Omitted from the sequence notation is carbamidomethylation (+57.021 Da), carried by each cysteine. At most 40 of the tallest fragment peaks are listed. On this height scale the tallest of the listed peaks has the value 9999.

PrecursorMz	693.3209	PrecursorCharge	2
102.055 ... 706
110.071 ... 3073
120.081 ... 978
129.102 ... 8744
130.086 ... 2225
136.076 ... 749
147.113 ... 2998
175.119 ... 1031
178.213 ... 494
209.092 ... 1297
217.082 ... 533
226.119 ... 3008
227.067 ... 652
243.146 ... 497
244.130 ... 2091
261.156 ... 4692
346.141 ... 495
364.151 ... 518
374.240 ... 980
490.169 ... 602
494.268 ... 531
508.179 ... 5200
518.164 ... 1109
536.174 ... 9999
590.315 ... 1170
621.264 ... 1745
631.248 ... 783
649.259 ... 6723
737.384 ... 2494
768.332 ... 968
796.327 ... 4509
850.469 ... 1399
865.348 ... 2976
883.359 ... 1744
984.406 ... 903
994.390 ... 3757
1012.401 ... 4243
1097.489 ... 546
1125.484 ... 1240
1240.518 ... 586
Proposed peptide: [-18.0106]-EN[+0.9840]GDHLFSEINK, probability 99%
Elemental formula: C60H88N16O22 | Theoretical neutral mass: 1384.6259 Da | Precursor error: +1.0 ppm | Cleavages seen: 9 of 11 | Precursor neutral mass: 1384.627 Da
Assignments:
* 147.113 = y1
* 261.156 = y2
* 374.240 = y3
* 590.315 = y5
* 737.384 = y6
* 850.469 = y7
* 494.268 = y8²⁺
* 227.067 = b2
* 536.174 = b5
* 649.259 = b6
* 796.327 = b7
* 883.359 = b8
* 1012.401 = b9
* 1125.484 = b10
* 129.102 = y1-H2O
* 130.086 = y1-NH3
* 243.146 = y2-H2O
* 244.130 = y2-NH3
* 518.164 = b5-H2O
* 631.248 = b6-H2O
* 865.348 = b8-H2O
* 994.390 = b9-H2O
* 508.179 = a5
* 621.264 = a6
* 768.332 = a7
* 984.406 = a9
* 1097.489 = a10
* 217.082 = internal SE
* 346.141 = internal FSE-H2O
* 364.151 = internal FSE
* 102.055 = Imm-E
* 110.071 = Imm-H
* 120.081 = Imm-F

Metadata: Taxonomy: Borreliella burgdorferi. Experimental condition: run type: fraction series; strain: B31-5A4; extract: total proteome, high pH reversed-phase fractionation; fraction: fraction 8.